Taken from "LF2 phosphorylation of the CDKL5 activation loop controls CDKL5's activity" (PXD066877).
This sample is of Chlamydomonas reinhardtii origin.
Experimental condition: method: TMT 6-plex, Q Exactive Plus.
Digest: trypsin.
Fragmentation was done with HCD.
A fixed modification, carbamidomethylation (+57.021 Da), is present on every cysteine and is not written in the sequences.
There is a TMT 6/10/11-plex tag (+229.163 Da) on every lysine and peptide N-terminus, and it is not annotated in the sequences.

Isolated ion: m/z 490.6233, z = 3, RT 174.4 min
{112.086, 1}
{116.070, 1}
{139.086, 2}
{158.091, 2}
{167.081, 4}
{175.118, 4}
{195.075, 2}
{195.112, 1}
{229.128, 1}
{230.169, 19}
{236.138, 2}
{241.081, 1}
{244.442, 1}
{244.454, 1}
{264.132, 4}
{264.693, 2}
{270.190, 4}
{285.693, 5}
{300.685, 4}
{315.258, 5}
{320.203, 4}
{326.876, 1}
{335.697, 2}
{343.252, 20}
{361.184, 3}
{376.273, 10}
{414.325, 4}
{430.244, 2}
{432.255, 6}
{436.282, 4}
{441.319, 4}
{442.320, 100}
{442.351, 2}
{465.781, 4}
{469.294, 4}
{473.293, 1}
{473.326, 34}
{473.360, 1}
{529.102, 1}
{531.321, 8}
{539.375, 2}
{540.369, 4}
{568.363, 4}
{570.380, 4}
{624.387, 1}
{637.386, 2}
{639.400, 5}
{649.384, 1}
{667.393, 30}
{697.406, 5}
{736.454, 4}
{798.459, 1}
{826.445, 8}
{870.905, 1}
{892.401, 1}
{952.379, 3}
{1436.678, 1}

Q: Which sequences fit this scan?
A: LVPPPS[+79.9663]PPK (99%)

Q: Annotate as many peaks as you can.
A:
y1: 376.273
y2: 473.326
y3: 570.380
y3++: 285.693
b1: 343.252
b2: 442.320
b3: 539.375
y4-H3PO4: 639.400
y4-H3PO4++: 320.203
y5-H3PO4: 736.454
y7-H3PO4++: 465.781
a1: 315.258
a2: 414.325
int PP: 195.112
tag ion: 230.169